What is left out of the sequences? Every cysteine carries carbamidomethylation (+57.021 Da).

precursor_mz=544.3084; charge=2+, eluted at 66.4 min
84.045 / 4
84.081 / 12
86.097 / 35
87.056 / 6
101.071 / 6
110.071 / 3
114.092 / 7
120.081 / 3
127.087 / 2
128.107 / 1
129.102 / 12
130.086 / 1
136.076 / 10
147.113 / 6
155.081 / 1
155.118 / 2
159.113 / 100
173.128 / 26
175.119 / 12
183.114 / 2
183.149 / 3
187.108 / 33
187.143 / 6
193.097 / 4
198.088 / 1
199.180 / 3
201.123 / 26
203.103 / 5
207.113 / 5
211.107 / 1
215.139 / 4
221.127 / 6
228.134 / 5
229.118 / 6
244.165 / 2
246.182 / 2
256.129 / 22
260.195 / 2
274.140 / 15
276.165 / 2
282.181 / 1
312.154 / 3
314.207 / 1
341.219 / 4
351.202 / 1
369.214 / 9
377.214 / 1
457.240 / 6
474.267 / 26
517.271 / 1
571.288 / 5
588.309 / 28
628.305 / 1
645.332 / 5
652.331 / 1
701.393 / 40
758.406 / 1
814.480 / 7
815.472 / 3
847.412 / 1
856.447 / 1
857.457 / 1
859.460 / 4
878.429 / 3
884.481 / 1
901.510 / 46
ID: SVSIINPTTR
Certainty: 99%
Not ruled out: nothing close
Modified residues: none | Chemical formula: C46H82N14O16 | Calculated monoisotopic mass: 1086.6033 Da | Precursor mass error: -1.0 ppm | Explained intensity: 76% | Source protein: NADP-dependent glyceraldehyde-3-phosphate dehydrogenase (ALDH11A1, I1JGN1) | Organism: Glycine max
Peak annotations: a(2) (159.113); y(8) (901.510); y(6) (701.393); imm(L/I) (86.097); b(2) (187.108); y(5) (588.309); internal-SI (201.123); y(4) (474.267); internal-SI-CO (173.128); b(3)-H2O (256.129); b(3) (274.140); y(1) (175.119); b(4)-H2O (369.214); y(7) (814.480); imm(N) (87.056); y(4)-NH3 (457.240); y(5)-NH3 (571.288); internal-IN (228.134); internal-TT (203.103); internal-IIN (341.219); internal-SI-H2O (183.114); y(2) (276.165); y(8)-NH3 (884.481); y(3) (377.214); y(6)++ (351.202); internal-SII (314.207)

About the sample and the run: The material is from Glycine max. Soybean seeds were inoculated with the rhizobacteria Rhizobium sp. SL42, Hydrogenophaga sp. SL48, or both, with or without Bradyrhizobium japonicum, and grown under optimal or 150 mM NaCl conditions. Leaf proteomes were compared between inoculated and control plants to study growth promotion and salt stress responses. Experimental condition: material: leaf; setting: growth chamber, vermiculite; time: 28 days after planting. The digesting enzyme was trypsin. MS/MS acquired on Q Exactive HF.